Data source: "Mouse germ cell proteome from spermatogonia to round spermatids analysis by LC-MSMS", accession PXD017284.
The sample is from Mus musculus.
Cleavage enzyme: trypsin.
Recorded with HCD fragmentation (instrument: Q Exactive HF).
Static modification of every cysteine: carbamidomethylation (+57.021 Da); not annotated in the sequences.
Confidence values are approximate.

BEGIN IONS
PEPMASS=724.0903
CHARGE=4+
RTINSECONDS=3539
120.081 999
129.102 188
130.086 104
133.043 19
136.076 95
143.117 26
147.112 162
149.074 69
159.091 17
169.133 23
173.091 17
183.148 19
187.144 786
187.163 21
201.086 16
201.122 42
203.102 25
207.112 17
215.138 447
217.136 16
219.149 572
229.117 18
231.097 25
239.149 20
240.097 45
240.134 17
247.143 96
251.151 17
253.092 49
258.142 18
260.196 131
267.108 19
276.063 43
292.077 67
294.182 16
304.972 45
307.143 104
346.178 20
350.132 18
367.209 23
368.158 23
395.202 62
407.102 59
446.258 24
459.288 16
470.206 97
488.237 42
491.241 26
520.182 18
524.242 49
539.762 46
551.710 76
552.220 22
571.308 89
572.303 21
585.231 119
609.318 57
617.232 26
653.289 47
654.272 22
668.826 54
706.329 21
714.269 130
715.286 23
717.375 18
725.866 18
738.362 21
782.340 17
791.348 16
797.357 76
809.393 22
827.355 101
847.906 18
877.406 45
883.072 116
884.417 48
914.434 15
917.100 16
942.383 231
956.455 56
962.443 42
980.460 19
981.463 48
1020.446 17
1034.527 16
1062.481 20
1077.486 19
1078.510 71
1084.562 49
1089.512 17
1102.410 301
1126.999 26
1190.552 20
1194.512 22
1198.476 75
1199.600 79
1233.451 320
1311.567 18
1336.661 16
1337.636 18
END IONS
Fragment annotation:
y1: 147.112
y2: 260.196
y4: 446.258
y5: 609.318
y6: 738.362
y7: 809.393
y8: 956.455
y9: 1084.562
y10: 1199.600
y11: 1336.661
y11 2+: 668.826
y16 2+: 962.443
y18 2+: 1062.481
y19 2+: 1126.999
y20 3+: 797.357
y23 3+: 883.072
b2: 247.143
b19 2+: 1078.510
y1-H2O: 129.102
y1-NH3: 130.086
b12-H2O: 1311.567
a2: 219.149
int(VTG-H2O): 240.134
int(VTG): 258.142
int(EYG): 350.132
int(TGVH): 395.202
imm(F): 120.081
imm(Y): 136.076
Shortlist:
  FVTGVHEEATEEDIHDKFAEYGEIK - 99%
Calculated monoisotopic mass: 2892.3454 Da; Intensity explained: 42%; Backbone bonds with an ion: 15 of 24; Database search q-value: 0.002; Neutral mass: 2892.332 Da